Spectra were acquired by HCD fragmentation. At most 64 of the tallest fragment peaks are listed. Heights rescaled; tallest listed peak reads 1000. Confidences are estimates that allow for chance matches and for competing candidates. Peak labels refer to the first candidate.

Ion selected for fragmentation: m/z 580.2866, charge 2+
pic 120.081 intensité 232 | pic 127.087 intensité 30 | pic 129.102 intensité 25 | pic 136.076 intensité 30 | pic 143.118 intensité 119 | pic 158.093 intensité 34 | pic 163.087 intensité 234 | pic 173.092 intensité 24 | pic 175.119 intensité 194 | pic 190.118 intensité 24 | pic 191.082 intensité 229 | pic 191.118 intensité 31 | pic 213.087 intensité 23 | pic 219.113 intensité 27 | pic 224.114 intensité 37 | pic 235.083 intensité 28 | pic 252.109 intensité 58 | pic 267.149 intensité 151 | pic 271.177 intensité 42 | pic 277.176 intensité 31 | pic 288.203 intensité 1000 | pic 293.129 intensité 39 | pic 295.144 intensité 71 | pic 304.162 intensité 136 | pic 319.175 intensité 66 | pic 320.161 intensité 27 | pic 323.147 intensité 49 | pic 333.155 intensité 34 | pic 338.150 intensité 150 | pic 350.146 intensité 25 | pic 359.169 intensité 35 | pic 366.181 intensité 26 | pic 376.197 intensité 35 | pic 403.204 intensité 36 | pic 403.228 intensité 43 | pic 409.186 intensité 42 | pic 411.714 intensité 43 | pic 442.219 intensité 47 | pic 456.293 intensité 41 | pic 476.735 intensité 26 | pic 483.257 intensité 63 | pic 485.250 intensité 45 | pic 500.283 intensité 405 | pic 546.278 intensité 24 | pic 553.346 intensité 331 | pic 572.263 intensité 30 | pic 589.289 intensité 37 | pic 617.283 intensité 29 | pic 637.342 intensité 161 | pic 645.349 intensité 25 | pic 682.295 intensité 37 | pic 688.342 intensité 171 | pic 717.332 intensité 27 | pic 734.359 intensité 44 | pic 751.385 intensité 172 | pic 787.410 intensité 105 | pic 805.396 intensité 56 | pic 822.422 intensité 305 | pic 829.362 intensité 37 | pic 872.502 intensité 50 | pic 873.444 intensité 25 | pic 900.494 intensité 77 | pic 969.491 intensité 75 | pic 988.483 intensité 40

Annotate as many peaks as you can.
175.119 [y1] | 288.203 [y2] | 403.228 [y3] | 500.283 [y4] | 637.342 [y5] | 319.175 [y5^2] | 751.385 [y6] | 376.197 [y6^2] | 822.422 [y7] | 411.714 [y7^2] | 969.491 [y8] | 485.250 [y8^2] | 191.082 [b1] | 338.150 [b2] | 409.186 [b3] | 158.093 [y1-17] | 271.177 [y2-17] | 483.257 [y4-17] | 734.359 [y6-17] | 805.396 [y7-17] | 403.204 [y7-17^2] | 476.735 [y8-17^2] | 163.087 [a1] | 191.118 [internal FA-28] | 213.087 [internal PD] | 219.113 [internal FA] | 224.114 [internal NH-28] | 252.109 [internal NH] | 323.147 [internal ANH] | 333.155 [internal FAN] | 350.146 [internal HPD] | 120.081 [F immonium]

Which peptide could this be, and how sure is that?
* (carb)-FFANHPDLR (0.99)

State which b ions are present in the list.
b1, b2 and b3.

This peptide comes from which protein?
NADH dehydrogenase [ubiquinone] iron-sulfur protein 3, mitochondrial (NDUFS3, O75489), residues 177 to 185.

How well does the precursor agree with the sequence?
The calculated m/z is 580.2858, so the error is +1.4 ppm.

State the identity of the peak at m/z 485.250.
It is y8^2 at m/z 485.250: the last 8 residues (FANHPDLR), charge 2+.